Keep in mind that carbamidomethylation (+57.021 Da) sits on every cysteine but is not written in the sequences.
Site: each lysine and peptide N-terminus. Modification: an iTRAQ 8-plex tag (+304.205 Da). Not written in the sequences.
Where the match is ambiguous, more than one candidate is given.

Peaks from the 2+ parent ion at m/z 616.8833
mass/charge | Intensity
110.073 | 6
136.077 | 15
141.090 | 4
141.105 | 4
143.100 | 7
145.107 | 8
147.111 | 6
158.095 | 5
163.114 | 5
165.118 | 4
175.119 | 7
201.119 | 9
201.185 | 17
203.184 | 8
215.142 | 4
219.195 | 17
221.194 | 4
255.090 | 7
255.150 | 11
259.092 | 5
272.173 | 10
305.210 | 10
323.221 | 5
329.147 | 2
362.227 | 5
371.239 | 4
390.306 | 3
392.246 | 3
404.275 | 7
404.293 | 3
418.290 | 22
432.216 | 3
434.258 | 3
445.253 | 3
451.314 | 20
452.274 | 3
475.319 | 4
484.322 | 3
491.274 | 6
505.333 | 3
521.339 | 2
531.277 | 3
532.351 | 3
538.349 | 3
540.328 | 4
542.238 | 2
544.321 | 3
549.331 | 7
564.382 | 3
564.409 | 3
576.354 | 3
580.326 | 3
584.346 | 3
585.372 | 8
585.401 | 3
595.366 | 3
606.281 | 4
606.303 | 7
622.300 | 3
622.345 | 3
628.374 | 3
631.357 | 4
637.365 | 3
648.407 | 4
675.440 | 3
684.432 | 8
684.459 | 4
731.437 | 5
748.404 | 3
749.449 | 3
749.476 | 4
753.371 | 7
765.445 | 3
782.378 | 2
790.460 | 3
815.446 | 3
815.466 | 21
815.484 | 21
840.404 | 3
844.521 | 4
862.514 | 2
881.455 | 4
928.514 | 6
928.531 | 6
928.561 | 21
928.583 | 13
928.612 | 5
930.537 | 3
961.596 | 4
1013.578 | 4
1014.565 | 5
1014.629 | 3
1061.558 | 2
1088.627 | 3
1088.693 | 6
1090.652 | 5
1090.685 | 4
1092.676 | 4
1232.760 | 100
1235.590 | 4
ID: IMVTLVPR
Estimated probability: 99%
Theoretical neutral mass: 1231.7629 Da
Precursor mass error: -8.8 ppm
Explained intensity: 37%
Cleavages seen: 7 of 7
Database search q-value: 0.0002
From protein: Tyrosinase copper-binding domain-containing protein (Ahy_B10g101019, A0A444WYK0)
Protein's organism: Arachis hypogaea
Neutral mass: 1231.752 Da
Residues whose order the peaks leave open: none
Peak labels: 158.095 -> y1-NH3+, 175.119 -> y1+, 255.150 -> y2-NH3+, 272.173 -> y2+, 305.210 -> cleaved tag, 371.239 -> y3+, 390.306 -> a1+, 418.290 -> b1+, 484.322 -> y4+, 521.339 -> a2+, 549.331 -> b2+, 585.372 -> y5+, 648.407 -> b3+, 684.432 -> y6+, 731.437 -> b4-H2O+, 749.449 -> b4+, 815.484 -> y7+, 844.521 -> b5-H2O+, 961.596 -> b6+, 1232.760 -> parent+

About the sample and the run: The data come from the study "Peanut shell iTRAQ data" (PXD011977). The sample was taken from Arachis hypogaea. Recorded for this sample: run type: fraction series; material: shell; extract: high-pH reversed-phase peptide fraction; itraq channels: mixed treatment conditions. Digestion: trypsin. Source instrument: TripleTOF 5600.